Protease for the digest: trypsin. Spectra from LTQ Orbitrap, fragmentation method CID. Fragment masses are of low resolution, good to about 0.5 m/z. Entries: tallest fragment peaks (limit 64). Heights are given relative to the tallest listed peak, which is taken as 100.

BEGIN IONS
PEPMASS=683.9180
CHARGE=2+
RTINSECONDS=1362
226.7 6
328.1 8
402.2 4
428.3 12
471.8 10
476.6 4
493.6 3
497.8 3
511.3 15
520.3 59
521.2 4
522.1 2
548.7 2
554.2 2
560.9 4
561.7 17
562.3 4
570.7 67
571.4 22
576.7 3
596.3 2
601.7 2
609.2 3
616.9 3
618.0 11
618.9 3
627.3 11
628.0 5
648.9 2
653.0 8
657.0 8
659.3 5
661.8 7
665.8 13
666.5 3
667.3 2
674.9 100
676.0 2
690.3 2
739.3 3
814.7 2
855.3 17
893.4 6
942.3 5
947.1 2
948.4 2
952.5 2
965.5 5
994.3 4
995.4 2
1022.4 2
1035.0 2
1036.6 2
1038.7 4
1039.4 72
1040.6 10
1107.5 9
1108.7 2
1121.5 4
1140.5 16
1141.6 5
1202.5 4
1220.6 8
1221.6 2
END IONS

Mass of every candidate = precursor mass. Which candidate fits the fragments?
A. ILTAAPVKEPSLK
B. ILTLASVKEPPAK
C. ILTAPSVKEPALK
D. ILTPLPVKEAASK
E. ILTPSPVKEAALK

Option E: ILTPSPVKEAALK.

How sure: 99%
Assignments: 402.2 is y_4, 659.3 is y_6, 855.3 is y_8, 428.3 is y_8^2, 942.3 is y_9, 471.8 is y_9^2, 1039.4 is y_10, 520.3 is y_10^2, 1140.5 is y_11, 570.7 is y_11^2, 627.3 is y_12^2, 328.1 is b_3, 609.2 is b_6, 965.5 is b_9, 1107.5 is b_11, 1220.6 is b_12, 1022.4 is y_10-NH3, 511.3 is y_10-H2O^2, 561.7 is y_11-H2O^2, 690.3 is b_7-H2O, 948.4 is b_9-NH3, 1202.5 is b_12-H2O, 674.9 is prec-H2O^2, 1141.6 is y_11 13C, 1221.6 is b_12 13C